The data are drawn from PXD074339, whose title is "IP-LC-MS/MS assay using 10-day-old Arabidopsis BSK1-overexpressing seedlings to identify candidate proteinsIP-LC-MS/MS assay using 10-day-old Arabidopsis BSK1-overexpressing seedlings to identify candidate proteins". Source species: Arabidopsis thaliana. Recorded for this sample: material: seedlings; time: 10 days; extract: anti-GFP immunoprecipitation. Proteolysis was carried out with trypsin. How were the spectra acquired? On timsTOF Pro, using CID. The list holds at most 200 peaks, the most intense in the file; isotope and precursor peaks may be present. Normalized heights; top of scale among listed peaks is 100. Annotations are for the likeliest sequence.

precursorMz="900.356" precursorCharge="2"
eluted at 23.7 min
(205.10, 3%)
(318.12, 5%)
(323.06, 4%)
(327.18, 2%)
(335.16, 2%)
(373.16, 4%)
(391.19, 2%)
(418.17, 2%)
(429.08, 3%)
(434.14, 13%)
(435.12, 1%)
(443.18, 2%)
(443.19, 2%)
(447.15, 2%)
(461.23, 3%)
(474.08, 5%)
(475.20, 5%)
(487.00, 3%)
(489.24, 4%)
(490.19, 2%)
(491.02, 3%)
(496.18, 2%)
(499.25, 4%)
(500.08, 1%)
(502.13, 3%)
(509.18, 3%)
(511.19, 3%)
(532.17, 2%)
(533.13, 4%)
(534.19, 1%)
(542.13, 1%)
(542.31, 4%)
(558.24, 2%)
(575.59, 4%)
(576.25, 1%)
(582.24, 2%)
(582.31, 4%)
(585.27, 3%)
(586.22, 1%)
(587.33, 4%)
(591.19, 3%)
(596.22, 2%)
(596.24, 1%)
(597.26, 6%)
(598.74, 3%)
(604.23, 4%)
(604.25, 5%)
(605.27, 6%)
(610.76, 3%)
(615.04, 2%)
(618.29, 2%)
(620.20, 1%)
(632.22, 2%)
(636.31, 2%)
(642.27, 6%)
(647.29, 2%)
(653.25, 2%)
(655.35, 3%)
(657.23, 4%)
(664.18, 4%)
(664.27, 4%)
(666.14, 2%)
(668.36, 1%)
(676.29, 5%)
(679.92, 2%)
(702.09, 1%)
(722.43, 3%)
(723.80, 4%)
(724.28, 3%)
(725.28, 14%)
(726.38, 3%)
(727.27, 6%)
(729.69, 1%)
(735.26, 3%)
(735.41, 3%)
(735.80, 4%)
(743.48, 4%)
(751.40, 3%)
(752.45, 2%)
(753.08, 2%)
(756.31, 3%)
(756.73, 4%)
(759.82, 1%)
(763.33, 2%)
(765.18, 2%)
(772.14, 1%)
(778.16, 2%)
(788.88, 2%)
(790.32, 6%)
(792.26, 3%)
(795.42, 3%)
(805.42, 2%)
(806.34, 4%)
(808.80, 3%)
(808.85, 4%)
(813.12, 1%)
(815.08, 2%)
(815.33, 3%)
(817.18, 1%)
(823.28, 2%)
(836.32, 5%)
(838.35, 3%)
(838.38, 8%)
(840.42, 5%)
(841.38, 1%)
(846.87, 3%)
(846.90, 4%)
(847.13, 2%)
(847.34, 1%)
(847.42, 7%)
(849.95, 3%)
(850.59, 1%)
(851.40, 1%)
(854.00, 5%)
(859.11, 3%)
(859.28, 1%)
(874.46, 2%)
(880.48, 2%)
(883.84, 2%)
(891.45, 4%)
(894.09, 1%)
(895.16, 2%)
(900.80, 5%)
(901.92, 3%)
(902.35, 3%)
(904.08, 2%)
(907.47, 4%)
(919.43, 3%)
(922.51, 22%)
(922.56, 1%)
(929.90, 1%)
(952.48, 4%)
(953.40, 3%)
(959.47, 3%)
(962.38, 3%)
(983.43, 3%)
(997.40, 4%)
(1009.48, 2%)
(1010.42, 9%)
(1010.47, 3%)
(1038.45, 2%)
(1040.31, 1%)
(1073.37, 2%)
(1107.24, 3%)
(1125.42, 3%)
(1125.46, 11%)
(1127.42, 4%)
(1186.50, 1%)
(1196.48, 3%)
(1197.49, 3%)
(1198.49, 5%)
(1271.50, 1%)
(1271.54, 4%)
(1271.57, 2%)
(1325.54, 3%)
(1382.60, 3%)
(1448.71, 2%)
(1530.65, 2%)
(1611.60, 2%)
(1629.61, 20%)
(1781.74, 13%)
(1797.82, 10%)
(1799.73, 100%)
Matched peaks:
ion	m/z
y2	335.16
y4	596.22
y5	725.28
y6	838.35
y7	953.40
y8	1010.42
y9	1125.42
y10	1196.48
y10++	598.74
y11	1325.54
y14	1629.61
b4	418.17
b5	475.20
b6	604.25
b8	790.32
b9	847.34
b10	962.38
y2-NH3	318.12
y14-H2O	1611.60
b12-H2O	1186.50
a6	576.25
Candidates: {"GLC[+57.0215]SGEADGDLETC[+57.0215]C[+57.0215]R": 0.99}
Formula: C67H110N22O30S3
Measured neutral mass: 1798.697 Da
Stretches of unproven order: G1-L2, C3-S4, T13-C14, C15-R16